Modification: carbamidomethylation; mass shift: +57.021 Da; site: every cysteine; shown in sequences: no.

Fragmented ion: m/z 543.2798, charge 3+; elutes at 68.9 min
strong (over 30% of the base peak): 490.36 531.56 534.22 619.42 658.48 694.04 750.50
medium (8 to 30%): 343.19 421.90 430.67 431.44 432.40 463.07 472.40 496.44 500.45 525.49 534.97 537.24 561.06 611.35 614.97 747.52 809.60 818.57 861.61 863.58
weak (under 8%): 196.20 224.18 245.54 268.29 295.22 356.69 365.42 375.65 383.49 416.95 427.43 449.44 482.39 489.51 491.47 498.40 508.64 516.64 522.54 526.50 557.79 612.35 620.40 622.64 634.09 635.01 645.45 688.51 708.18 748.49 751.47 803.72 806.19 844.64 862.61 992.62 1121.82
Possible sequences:
#1 QIASNDK(+8)LMEFGTR(+10) [99%]
Mass error: +1.3 ppm; Share of listed intensity explained: 52%; Bond coverage: 9 of 13; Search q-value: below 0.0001; Order not fixed by the main ion series: Q1-I2, L8-M9, G12-R14
Identified fragments: 343.19: y(3), 490.36: y(4), 619.42: y(5), 863.58: y(7), 500.45: y(8)^2, 557.79: y(9)^2, 614.97: y(10)^2, 658.48: y(11)^2, 694.04: y(12)^2, 463.07: y(12)^3, 268.29: y(2)-H2O, 472.40: y(4)-H2O, 224.18: b(2)-H2O, 295.22: b(3)-H2O, 611.35: b(6)-H2O, 747.52: b(7)-H2O, 561.06: b(10)-H2O^2, 496.44: b(5)-H2O or b(9)-H2O^2, 750.50: y(6) or y(13)^2, 491.47: y(4) isotope, 620.40: y(5) isotope

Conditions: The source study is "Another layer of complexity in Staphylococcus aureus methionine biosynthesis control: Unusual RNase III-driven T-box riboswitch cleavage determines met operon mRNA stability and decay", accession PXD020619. Material from Staphylococcus aureus subsp. aureus str. Newman was analysed. Digestion: trypsin. Fragmented using CID. Fragment m/z values are accurate only to about 0.5.